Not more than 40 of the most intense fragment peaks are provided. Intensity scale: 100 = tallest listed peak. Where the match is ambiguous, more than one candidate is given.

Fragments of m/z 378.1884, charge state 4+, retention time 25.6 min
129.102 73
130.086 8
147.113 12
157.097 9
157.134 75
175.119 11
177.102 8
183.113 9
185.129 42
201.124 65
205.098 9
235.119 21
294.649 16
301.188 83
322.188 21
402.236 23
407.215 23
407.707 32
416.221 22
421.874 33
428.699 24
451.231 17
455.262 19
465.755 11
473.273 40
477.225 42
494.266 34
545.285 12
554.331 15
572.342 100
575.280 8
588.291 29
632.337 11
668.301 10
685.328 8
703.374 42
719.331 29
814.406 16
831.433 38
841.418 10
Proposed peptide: DLEAKPHMHEFR - 99%
Molecular formula: C66H100N20O19S
Calculated monoisotopic mass: 1508.7194 Da
Share of listed intensity explained: 23%
Bond coverage: 7 of 11
Neutral mass: 1508.724 Da
Residues the ladder does not order: D1-K5
Fragment matches:
  175.119 y1
  201.124 a2
  294.649 y4^2
  322.188 y2
  428.699 y6^2
  451.231 y3
  477.225 y7^2
  588.291 y4
  719.331 y5
Looks chimeric with: ALVATPGK (2+, m/z 378.74): y1 147.113, b2 185.129, y3 301.188, y4 402.236, y5 473.273, y6 572.342

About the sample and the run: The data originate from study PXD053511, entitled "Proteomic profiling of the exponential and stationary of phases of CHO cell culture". The sample was prepared from Cricetulus griseus. Sample conditions: strain: CHO-K1GS (non-antibody producing); material: cell pellet; medium: CD FortiCHO with 4 mM L-glutamine; treatment: cycloheximide before harvest; dose: 100 µg/ml for 5 min; time: 96 h (exponential phase). Digestion was done with trypsin. The measurements used Orbitrap Eclipse as the mass spectrometer and HCD for fragmentation.